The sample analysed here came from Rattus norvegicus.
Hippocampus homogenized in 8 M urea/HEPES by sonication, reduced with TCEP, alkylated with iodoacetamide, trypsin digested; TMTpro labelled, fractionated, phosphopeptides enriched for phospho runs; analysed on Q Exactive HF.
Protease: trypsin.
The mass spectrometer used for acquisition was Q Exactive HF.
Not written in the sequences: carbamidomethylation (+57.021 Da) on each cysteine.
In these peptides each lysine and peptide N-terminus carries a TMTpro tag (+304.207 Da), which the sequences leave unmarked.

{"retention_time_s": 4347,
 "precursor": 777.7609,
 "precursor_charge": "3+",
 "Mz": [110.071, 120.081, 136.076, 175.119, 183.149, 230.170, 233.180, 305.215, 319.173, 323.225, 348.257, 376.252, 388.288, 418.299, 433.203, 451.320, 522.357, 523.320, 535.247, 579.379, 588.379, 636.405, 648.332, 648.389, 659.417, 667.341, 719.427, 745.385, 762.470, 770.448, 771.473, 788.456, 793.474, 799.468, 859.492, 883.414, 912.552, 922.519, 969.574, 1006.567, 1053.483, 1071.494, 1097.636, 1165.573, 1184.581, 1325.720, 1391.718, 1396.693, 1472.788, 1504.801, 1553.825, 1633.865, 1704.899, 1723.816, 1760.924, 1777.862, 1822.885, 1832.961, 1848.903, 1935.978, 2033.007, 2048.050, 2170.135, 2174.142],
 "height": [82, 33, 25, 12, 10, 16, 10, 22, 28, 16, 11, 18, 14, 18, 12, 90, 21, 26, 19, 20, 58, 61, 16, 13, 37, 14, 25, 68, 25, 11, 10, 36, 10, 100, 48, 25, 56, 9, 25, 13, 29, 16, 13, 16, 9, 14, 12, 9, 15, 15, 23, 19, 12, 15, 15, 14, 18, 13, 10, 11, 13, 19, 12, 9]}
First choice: AFLYLGQNNFAEAHK (0.99)
PTMs: only the fixed ones; Molecular formula: C96[13C]14H165N23[15N]4O28; Matched intensity: 53%; Backbone bonds with an ion: 13 of 14; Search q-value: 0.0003; Protein match: Trafficking protein particle complex subunit 12 (Trappc12, D3ZE49); Position in protein: 690-704; Organism: Rattus norvegicus; Order taken from the database: none
Peak identities: imm(H) 110.071, imm(F) 120.081, imm(Y) 136.076, cleaved tag 305.215, a1 348.257, b1 376.252, y1 451.320, b2 523.320, y2 588.379, b3 636.405, y3 659.417, y4-H2O 770.448, a4 771.473, y4 788.456, b4 799.468, y5 859.492, b5 912.552, b6 969.574, y6 1006.567, b7 1097.636, b9 1325.720, b10 1472.788